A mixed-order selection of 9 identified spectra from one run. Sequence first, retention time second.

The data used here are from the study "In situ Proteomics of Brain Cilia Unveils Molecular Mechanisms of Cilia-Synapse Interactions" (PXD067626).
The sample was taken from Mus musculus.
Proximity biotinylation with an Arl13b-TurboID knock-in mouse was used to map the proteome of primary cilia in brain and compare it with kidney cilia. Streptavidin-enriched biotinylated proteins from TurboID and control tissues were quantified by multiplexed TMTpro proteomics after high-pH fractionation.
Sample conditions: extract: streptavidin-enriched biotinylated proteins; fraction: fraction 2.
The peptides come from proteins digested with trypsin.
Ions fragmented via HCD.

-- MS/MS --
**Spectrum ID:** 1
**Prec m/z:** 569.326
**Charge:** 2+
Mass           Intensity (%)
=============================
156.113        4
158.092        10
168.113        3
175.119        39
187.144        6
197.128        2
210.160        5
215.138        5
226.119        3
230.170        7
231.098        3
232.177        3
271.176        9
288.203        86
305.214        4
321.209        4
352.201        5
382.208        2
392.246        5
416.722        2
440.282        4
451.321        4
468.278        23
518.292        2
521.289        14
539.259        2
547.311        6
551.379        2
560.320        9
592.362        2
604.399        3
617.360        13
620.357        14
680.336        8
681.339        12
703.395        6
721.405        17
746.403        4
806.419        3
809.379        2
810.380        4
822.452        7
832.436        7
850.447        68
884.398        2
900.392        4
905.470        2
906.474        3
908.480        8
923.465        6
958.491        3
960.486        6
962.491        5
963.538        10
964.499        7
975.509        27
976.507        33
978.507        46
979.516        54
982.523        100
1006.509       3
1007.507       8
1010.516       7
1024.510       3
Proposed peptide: (+304.21)-SEVTELR
Confidence: very strong, 99%
Matched peaks: 158.092 y(1)-NH3; 175.119 y(1); 231.098 int. TE; 271.176 y(2)-NH3; 288.203 y(2); 305.214 whole tag; 392.246 b(1); 518.292 y(4); 521.289 b(2); 560.320 precursor-H2O²⁺; 592.362 a(3); 617.360 y(5); 620.357 b(3); 703.395 b(4)-H2O; 721.405 b(4); 746.403 y(6); 822.452 a(5); 832.436 b(5)-H2O; 850.447 b(5); 963.538 b(6)
tR = 26.7 min

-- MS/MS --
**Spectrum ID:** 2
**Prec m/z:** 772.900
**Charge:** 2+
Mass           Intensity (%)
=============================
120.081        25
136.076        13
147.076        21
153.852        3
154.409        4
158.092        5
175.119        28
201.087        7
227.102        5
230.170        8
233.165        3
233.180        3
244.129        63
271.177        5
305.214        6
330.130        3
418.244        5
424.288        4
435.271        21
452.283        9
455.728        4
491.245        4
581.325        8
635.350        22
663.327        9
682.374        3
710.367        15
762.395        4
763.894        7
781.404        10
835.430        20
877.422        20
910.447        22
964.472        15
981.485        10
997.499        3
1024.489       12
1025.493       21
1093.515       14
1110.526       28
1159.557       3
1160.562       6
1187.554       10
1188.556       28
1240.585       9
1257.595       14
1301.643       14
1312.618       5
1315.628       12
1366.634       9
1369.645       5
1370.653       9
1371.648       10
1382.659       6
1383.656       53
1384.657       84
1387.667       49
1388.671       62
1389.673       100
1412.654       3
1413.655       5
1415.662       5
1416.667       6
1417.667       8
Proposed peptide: (+304.21)-FEEAEAEFIR
Confidence: very strong, 99%
Matched peaks: 120.081 imm. F; 158.092 y(1)-NH3; 175.119 y(1); 271.177 y(2)-NH3; 305.214 whole tag; 330.130 int. EEA; 418.244 y(3)-NH3; 424.288 a(1); 435.271 y(3); 452.283 b(1); 581.325 b(2); 635.350 y(5); 682.374 a(3); 710.367 b(3); 763.894 precursor-H2O²⁺; 781.404 b(4); 835.430 y(7); 910.447 b(5); 964.472 y(8); 981.485 b(6); 1093.515 y(9); 1110.526 b(7); 1257.595 b(8)
tR = 71.4 min

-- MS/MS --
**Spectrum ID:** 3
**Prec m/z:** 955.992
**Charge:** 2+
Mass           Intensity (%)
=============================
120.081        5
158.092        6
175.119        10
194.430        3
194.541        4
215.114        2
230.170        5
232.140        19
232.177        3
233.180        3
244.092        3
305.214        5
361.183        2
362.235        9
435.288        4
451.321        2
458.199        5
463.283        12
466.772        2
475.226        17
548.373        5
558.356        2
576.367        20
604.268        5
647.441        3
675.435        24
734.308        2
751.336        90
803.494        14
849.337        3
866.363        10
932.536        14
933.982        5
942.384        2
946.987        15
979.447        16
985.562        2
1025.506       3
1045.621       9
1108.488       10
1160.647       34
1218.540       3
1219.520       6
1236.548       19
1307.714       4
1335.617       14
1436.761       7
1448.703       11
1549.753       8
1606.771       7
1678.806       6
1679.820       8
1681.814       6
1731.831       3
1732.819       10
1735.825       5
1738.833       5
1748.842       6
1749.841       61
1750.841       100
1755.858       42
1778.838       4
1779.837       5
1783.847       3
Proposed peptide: (+304.21)-GTLVQELDFENEGR
Confidence: very strong, 99%
Matched peaks: 120.081 imm. F; 158.092 y(1)-NH3; 175.119 y(1); 215.114 y(2)-NH3; 232.140 y(2); 244.092 int. EN; 305.214 whole tag; 361.183 y(3); 362.235 b(1); 435.288 a(2); 458.199 y(4)-NH3; 463.283 b(2); 475.226 y(4); 548.373 a(3); 558.356 b(3)-H2O; 576.367 b(3); 604.268 y(5); 647.441 a(4); 675.435 b(4); 734.308 y(6)-NH3; 751.336 y(6); 803.494 b(5); 849.337 y(7)-NH3; 866.363 y(7); 932.536 b(6); 946.987 precursor-H2O²⁺; 979.447 y(8); 1045.621 b(7); 1108.488 y(9); 1160.647 b(8); 1218.540 y(10)-H2O; 1219.520 y(10)-NH3; 1236.548 y(10); 1307.714 b(9); 1335.617 y(11); 1436.761 b(10); 1448.703 y(12); 1549.753 y(13)
tR = 72.0 min

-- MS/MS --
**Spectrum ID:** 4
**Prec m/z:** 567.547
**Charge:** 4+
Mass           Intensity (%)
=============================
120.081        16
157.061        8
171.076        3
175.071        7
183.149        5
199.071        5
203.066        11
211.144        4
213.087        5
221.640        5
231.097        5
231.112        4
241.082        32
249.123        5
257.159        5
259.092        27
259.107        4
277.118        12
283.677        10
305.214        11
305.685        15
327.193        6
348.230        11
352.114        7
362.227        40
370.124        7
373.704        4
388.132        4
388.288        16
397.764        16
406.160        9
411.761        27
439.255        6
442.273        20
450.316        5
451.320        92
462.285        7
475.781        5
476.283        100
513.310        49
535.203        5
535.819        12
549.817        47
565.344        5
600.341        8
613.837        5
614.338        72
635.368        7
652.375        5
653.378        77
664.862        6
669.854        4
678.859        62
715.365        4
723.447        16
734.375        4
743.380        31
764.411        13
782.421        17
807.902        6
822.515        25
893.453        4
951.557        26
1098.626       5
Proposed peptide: (+304.21)-HAPLVEFEEEESDK(+304.21)
Confidence: very strong, 99%
Matched peaks: 120.081 imm. F; 175.071 int. SD-CO; 183.149 int. PL-CO; 203.066 int. SD; 211.144 int. PL; 221.640 b(1)²⁺; 231.097 int. EE-CO; 241.082 int. EE-H2O; 249.123 int. EF-CO; 257.159 b(2)²⁺; 259.092 int. EE; 259.107 int. EF-H2O; 277.118 int. EF; 283.677 y(2)²⁺; 305.214 whole tag; 305.685 b(3)²⁺; 327.193 y(3)²⁺; 362.227 b(4)²⁺; 370.124 int. EEE-H2O; 388.132 int. EEE; 406.160 int. EFE; 411.761 b(5)²⁺; 439.255 int. PLVE; 442.273 b(1); 451.320 y(1); 476.283 b(6)²⁺; 513.310 b(2); 535.203 int. EFEE; 549.817 b(7)²⁺; 614.338 b(8)²⁺; 635.368 y(3)-H2O; 653.378 y(3); 669.854 b(9)-H2O²⁺; 678.859 b(9)²⁺; 715.365 int. PLVEFE; 723.447 b(4); 734.375 b(10)-H2O²⁺; 743.380 b(10)²⁺; 764.411 y(4)-H2O; 782.421 y(4); 807.902 b(11)²⁺; 822.515 b(5); 893.453 y(5)-H2O; 951.557 b(6); 1098.626 b(7)
tR = 69.6 min

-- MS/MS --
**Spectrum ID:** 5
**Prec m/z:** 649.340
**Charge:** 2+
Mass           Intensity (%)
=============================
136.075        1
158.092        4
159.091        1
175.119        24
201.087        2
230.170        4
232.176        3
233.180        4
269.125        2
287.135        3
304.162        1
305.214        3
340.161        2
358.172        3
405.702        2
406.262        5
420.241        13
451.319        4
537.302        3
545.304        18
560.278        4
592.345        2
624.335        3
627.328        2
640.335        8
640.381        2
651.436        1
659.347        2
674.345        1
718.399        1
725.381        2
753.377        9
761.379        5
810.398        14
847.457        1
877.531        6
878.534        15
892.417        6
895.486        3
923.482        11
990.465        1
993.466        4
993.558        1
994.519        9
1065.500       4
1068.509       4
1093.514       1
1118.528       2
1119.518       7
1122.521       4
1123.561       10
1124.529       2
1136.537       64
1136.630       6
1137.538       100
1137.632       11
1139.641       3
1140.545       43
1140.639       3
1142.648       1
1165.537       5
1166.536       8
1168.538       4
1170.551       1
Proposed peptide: (+304.21)-TMSEGLAER
Confidence: very strong, 99%
Matched peaks: 158.092 y(1)-NH3; 175.119 y(1); 287.135 y(2)-NH3; 304.162 y(2); 305.214 whole tag; 358.172 y(3)-NH3; 406.262 b(1); 537.302 b(2); 545.304 y(5); 624.335 b(3); 640.335 precursor-H2O²⁺; 674.345 y(6); 725.381 a(4); 753.377 b(4); 761.379 y(7); 810.398 b(5); 892.417 y(8); 895.486 a(6); 923.482 b(6); 994.519 b(7); 1123.561 b(8)
tR = 27.9 min

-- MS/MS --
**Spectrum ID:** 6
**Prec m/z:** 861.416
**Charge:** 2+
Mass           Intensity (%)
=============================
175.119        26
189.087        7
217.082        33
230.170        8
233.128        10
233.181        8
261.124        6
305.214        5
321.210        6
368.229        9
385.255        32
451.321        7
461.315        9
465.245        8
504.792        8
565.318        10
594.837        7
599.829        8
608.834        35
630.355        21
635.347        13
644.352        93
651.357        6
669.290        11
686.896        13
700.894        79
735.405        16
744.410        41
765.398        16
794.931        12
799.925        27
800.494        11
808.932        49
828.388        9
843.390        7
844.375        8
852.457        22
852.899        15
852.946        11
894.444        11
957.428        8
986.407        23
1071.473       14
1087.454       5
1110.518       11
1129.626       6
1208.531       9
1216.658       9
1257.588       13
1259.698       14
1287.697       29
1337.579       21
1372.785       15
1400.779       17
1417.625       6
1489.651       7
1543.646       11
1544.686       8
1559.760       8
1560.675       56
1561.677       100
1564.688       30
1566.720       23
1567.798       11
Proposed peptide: (+304.21)-C(+57.02)FSEENHEPLR
Confidence: very strong, 99%
Matched peaks: 175.119 y(1); 305.214 whole tag; 368.229 y(3)-NH3; 385.255 y(3); 465.245 b(1); 651.357 y(5); 669.290 b(8)²⁺; 765.398 y(6); 828.388 b(4); 852.899 precursor-NH3²⁺; 894.444 y(7); 957.428 b(5); 1071.473 b(6); 1110.518 y(9); 1208.531 b(7); 1257.588 y(10); 1337.579 b(8)
tR = 31.7 min

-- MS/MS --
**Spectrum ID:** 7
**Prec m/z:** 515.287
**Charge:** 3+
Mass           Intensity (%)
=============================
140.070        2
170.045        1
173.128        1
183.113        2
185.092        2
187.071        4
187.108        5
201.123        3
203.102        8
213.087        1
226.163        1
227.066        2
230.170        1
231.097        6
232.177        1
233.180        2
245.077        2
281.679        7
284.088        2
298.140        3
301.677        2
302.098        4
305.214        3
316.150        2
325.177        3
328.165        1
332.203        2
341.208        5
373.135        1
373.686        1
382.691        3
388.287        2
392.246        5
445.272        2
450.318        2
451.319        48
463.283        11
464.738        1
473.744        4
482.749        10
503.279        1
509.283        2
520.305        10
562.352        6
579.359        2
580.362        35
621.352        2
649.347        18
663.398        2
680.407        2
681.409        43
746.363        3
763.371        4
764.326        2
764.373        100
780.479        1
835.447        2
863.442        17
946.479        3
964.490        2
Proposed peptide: (+304.21)-SAGEDVTEK(+304.21)
Confidence: very strong, 99%
Matched peaks: 173.128 int. VT-CO; 183.113 int. VT-H2O; 187.071 int. GE; 201.123 int. VT; 203.102 int. TE-CO; 213.087 int. TE-H2O; 226.163 y(1)²⁺; 227.066 int. ED-H2O; 231.097 int. TE; 245.077 int. ED; 281.679 y(2)-H2O²⁺; 284.088 int. GED-H2O; 298.140 int. DVT-H2O; 302.098 int. GED; 305.214 whole tag; 316.150 int. DVT; 332.203 y(3)-H2O²⁺; 341.208 y(3)²⁺; 373.135 int. AGED; 392.246 b(1); 445.272 b(2)-H2O; 451.319 y(1); 463.283 b(2); 509.283 precursor-H2O³⁺; 520.305 b(3); 562.352 y(2)-H2O; 580.362 y(2); 621.352 a(4); 649.347 b(4); 663.398 y(3)-H2O; 681.409 y(3); 746.363 b(5)-H2O; 764.373 b(5); 780.479 y(4); 835.447 a(6); 863.442 b(6); 946.479 b(7)-H2O; 964.490 b(7)
tR = 26.0 min

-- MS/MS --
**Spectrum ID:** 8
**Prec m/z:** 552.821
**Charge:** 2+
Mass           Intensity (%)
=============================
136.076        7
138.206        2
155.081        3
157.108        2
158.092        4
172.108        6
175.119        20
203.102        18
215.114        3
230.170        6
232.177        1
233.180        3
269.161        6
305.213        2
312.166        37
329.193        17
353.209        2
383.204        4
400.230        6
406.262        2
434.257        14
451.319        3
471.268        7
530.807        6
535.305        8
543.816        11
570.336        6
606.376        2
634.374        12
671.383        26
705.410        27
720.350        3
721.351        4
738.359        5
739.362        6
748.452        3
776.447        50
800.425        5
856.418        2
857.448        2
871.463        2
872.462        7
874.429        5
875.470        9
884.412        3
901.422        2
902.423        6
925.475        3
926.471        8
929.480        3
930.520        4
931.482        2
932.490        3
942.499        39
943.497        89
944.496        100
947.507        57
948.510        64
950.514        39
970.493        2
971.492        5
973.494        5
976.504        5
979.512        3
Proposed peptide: (+304.21)-ETVAAPGR
Confidence: very strong, 99%
Matched peaks: 157.108 y(1)-H2O; 158.092 y(1)-NH3; 175.119 y(1); 215.114 y(2)-NH3; 305.213 whole tag; 312.166 y(3)-NH3; 329.193 y(3); 383.204 y(4)-NH3; 400.230 y(4); 406.262 a(1); 434.257 b(1); 471.268 y(5); 535.305 b(2); 543.816 precursor-H2O²⁺; 570.336 y(6); 606.376 a(3); 634.374 b(3); 671.383 y(7); 705.410 b(4); 748.452 a(5); 776.447 b(5); 930.520 b(7)
tR = 15.3 min

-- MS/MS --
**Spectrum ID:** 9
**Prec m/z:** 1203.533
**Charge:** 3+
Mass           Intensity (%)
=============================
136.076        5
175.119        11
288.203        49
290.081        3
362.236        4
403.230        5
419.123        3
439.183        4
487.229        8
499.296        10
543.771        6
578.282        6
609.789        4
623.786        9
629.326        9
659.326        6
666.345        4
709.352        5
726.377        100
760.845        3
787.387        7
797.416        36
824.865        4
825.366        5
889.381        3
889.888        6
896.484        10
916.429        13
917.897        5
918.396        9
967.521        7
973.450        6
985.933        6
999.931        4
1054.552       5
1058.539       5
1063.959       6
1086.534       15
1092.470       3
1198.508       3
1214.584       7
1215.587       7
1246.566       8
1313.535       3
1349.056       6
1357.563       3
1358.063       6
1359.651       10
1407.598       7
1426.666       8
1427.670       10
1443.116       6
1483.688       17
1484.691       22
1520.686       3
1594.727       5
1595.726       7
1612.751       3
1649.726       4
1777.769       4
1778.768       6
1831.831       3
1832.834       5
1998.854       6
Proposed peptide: (+304.21)-GHC(+57.02)QEGLC(+57.02)IC(+57.02)EEGYQGPDC(+57.02)SAVAPPEDLR
Confidence: very strong, 99%
Matched peaks: 136.076 imm. Y; 175.119 y(1); 288.203 y(2); 290.081 int. C(+57.02)E; 362.236 b(1); 403.230 y(3); 419.123 int. C(+57.02)EE; 439.183 int. PPED; 487.229 b(6)²⁺; 499.296 b(2); 543.771 b(7)²⁺; 623.786 b(8)²⁺; 629.326 y(5); 659.326 b(3); 709.352 y(6)-NH3; 726.377 y(6); 787.387 b(4); 797.416 y(7); 824.865 b(11)²⁺; 825.366 b(11)²⁺ isotope; 889.381 b(12)²⁺; 889.888 b(12)²⁺ isotope; 896.484 y(8); 916.429 b(5); 917.897 b(13)²⁺; 918.396 b(13)²⁺ isotope; 967.521 y(9); 973.450 b(6); 1054.552 y(10); 1058.539 a(7); 1086.534 b(7); 1214.584 y(11); 1215.587 y(11) isotope; 1246.566 b(8); 1359.651 b(9); 1426.666 y(13); 1427.670 y(13) isotope; 1483.688 y(14); 1484.691 y(14) isotope; 1594.727 y(15)-NH3; 1595.726 y(15)-NH3 isotope; 1777.769 b(12); 1778.768 b(12) isotope; 1831.831 y(17); 1832.834 y(17) isotope
tR = 65.0 min